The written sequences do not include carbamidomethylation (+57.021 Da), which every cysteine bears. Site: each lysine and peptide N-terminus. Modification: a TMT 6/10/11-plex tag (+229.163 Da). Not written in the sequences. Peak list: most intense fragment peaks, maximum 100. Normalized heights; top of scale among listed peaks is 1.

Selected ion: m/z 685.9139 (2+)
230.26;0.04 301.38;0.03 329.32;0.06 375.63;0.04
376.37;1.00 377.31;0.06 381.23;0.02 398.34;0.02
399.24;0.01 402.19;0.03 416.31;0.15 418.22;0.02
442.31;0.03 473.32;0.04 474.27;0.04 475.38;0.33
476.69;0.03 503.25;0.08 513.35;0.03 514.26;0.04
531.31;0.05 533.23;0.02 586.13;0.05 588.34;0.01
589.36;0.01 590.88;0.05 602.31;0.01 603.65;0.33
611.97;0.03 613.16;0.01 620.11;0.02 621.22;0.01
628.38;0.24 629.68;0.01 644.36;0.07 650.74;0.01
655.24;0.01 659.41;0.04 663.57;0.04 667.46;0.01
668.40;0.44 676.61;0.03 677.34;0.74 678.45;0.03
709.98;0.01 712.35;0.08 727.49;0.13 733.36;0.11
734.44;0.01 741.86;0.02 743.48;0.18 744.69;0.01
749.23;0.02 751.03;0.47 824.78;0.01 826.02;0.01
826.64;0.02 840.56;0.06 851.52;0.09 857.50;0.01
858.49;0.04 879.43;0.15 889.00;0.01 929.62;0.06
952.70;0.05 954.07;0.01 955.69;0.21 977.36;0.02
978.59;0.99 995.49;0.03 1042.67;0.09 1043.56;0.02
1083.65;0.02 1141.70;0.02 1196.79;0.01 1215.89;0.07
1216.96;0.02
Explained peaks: 677.34 (parent-H2O(2+)), 628.38 (b4), 955.69 (b7), 743.48 (y6), 416.31 (y3), 727.49 (b5), 1042.67 (y9), 644.36 (y5), 929.62 (y8), 329.32 (b1), 531.31 (y4), 514.26 (y4-NH3), 858.49 (y7), 301.38 (a1), 442.31 (b2), 1083.65 (b8), 1043.56 (y9 iso1), 1196.79 (b9)
Hits:
* VLADVLDQLR (0.99)
Chemical formula: C58[13C]4H108N15[15N]O18; Intensity explained: 29%; Protein match: Highly reducing polyketide synthase sdnO (PAPYR_8743, A0ABQ8UFG9); Location: 3253-3262; Organism: Paratrimastix pyriformis; Observed mass: 1369.813 Da; Specificity: one end was not made by the enzyme; Order taken from the database: none

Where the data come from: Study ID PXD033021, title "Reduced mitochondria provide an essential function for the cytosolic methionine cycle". The analysed material came from Paratrimastix pyriformis. The sample: material: cells; tmt channels: differential centrifugation subcellular fractions (LOPIT). Protease: trypsin. Instrument: Orbitrap Fusion (fragmentation by CID). Fragment m/z values are accurate only to about 0.5.